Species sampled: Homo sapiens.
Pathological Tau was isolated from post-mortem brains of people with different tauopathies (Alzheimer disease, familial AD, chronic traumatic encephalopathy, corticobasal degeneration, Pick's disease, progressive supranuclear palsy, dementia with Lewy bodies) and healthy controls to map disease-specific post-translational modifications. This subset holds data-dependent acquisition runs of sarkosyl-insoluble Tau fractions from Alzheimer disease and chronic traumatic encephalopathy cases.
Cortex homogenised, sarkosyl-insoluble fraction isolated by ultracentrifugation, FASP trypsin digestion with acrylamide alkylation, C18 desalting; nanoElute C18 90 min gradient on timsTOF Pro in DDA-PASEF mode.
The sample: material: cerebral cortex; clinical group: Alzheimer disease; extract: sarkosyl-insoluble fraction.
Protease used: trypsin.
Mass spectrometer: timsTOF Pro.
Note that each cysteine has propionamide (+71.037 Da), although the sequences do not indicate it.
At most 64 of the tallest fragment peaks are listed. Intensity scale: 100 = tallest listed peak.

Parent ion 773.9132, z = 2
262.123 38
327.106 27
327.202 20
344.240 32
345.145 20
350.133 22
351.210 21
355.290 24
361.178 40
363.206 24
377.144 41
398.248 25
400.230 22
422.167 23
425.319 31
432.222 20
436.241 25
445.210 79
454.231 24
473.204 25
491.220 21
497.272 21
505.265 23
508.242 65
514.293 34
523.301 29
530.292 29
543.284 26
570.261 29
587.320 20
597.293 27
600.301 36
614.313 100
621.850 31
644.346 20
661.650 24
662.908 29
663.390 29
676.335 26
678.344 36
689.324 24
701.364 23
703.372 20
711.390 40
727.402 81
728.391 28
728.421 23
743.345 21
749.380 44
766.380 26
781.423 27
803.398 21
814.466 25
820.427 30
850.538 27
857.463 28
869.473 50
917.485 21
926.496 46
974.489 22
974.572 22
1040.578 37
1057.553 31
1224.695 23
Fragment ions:
- y3 +NDL, 361.18
- y4 +F, 508.24
- y6 +GI, 678.34
- y7 +A, 749.38
- y8 +A, 820.43
- b3 +NLV, 327.20
- b5 +SE, 543.28
- b6 +A, 614.31
- b7 +I, 727.40
- b9 +AA, 869.47
- b10 +G, 926.50
- y4-NH3, 491.22
- y8-NH3, 803.40
- b6-NH3, 597.29
- b8-NH3, 781.42
- int. FND, 377.14
- int. GIFN, 432.22
Match: NLVSEAIAAGIFNDL, confident
Chemical formula: C69H111N17O23
Precursor mass error: +5.2 ppm
Backbone bonds with an ion: 9 of 14
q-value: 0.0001
Protein match: Proteasome subunit beta type-7 (PSMB7, Q99436)
Taxon: Homo sapiens